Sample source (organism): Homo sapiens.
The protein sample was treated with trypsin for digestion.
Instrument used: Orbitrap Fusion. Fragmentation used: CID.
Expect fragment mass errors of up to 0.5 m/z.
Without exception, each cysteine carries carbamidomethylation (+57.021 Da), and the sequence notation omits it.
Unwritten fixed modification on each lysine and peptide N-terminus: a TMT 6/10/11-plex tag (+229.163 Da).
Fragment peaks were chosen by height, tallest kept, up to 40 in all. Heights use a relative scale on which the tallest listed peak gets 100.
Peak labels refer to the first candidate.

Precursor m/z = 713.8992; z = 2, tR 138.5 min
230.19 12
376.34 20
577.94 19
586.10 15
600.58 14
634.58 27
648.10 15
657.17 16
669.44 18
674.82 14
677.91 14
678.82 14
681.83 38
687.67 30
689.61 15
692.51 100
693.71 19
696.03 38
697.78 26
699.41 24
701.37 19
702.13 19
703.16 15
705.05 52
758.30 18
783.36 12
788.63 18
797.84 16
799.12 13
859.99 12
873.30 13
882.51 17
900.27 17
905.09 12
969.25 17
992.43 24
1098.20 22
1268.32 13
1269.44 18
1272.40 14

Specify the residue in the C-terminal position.
Arginine, i.e. R.

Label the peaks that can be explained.
705.05 [precursor-H2O++] | 992.43 [b(7)] | 669.44 [y(5) or b(4)-H2O] | 758.30 [b(5)] | 969.25 [y(8)] | 586.10 [b(3)]

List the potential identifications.
VEQTAFSFLR (very high, 99%)

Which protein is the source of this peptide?
Volume-regulated anion channel subunit LRRC8D (LRRC8D, Q7L1W4), residues 527 to 536.

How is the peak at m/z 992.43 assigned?
m/z 992.43 is assigned as b(7), that is, the first 7 residues (VEQTAFS), charge 1+.

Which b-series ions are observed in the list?
b3, b5 and b7.

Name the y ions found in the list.
y8.